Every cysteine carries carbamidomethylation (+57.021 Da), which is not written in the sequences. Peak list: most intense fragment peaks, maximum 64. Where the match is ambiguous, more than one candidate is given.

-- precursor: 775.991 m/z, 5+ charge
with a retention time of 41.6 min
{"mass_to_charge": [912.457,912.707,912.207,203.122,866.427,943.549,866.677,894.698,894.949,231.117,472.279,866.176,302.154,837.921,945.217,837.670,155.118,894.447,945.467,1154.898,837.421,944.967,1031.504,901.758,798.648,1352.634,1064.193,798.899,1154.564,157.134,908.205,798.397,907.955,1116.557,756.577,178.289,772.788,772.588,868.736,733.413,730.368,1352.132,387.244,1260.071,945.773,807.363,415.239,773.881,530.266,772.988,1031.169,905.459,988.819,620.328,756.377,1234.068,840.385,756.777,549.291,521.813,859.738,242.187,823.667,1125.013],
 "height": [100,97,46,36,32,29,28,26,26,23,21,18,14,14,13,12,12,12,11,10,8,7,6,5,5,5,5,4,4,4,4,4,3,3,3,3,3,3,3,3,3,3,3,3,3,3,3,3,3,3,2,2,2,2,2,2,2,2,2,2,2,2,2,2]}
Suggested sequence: VMALDGVVQTTERDEFIYHEMMTHVPLLAHGHAK - 0.90
PTMs: none
Elemental formula: C171H267N47O50S3
Theoretical neutral mass: 3874.8957 Da
Matched intensity: 25%
Cleavages seen: 12 of 33
Source protein: Polyamine aminopropyltransferase (speE, P66834)
Position in protein: 46-79
Precursor neutral mass: 3874.919 Da
Peak labels: 549.291 y5; 620.328 y6; 733.413 y7; 943.549 y9; 472.279 y9 2+; 521.813 y10 2+; 1116.557 y19 2+; 1031.169 y26 3+; 1064.193 y27 3+; 1154.564 y30 3+; 231.117 b2; 302.154 b3; 415.239 b4; 530.266 b5; 203.122 a2; 387.244 a4; 772.588 parent-NH3 5+; 772.788 parent-NH3 5+ isotope; 772.988 parent-NH3 5+ 2nd isotope; 1031.504 y26 3+ isotope; 1154.898 y30 3+ isotope

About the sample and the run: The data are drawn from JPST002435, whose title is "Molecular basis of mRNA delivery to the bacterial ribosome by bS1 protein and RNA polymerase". In terms of species, the sample is from Escherichia coli. Experimental condition: fraction: peptide SEC fraction 5. Digested with trypsin. Mass spectrometer Orbitrap Fusion Lumos, fragmentation HCD.